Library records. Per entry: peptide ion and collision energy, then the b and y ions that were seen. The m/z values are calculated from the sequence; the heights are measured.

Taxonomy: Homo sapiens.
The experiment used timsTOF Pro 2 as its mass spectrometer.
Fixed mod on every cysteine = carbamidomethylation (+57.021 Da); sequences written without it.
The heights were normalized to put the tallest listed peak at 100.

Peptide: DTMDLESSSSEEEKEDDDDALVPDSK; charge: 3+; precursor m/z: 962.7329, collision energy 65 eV
234.1448 <76> [y2]
348.1224 <9> [b3]
349.1718 <100> [y3]
446.2245 <51> [y4]
463.1493 <40> [b4]
545.2930 <35> [y5]
705.2760 <19> [b6]
723.8334 <40> [y13^2]
729.4141 <14> [y7]
788.3547 <37> [y14^2]
844.4411 <17> [y8]
959.4680 <36> [y9]
1004.4293 <31> [y18^2]
1074.4950 <33> [y10]
1091.4613 <75> [y20^2]
1114.9108 <41> [b20^2]
1155.9827 <44> [y21^2]
1212.5247 <37> [y22^2]
1270.0381 <41> [y23^2]
1318.5645 <12> [y12]
1335.5583 <31> [y24^2]
1446.6594 <17> [y13]
1704.7446 <17> [y15]

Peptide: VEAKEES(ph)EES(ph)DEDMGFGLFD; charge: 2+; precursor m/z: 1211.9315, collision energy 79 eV
229.1183 <58> [b2]
281.1132 <100> [y2]
300.1554 <79> [b3]
394.1973 <53> [y3]
428.2504 <36> [b4]
451.2187 <56> [y4]
557.2930 <83> [b5]
598.2872 <51> [y5]
655.3086 <69> [y6]
686.3356 <69> [b6]
786.3491 <53> [y7]
853.3339 <12> [b7]
901.3760 <44> [y8]
982.3765 <29> [b8]
1030.4186 <11> [y9]
1111.4191 <53> [b9]
1145.4456 <19> [y10]
1278.4175 <8> [b10]
1312.4440 <26> [y11]
1393.4443 <6> [b11]
1522.4869 <22> [b12]
1637.5139 <5> [b13]
1737.5275 <26> [y14]
1768.5544 <30> [b14]
1825.5759 <24> [b15]
1972.6443 <28> [b16]

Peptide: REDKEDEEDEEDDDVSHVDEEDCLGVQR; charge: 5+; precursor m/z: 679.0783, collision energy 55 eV
286.1510 <53> [b2]
303.1775 <71> [y2]
401.1779 <61> [b3]
402.2459 <36> [y3]
459.2674 <100> [y4]
529.2729 <26> [b4]
572.3515 <58> [y5]
573.7309 <43> [b9^2]
660.2985 <7> [y11^2]
732.3821 <35> [y6]
773.3424 <41> [b6]
847.4091 <16> [y7]
875.3139 <57> [b14^2]
902.3850 <36> [b7]
968.3641 <42> [b16^2]
1086.4279 <49> [b18^2]
1146.4546 <28> [b9]
1275.4972 <20> [b10]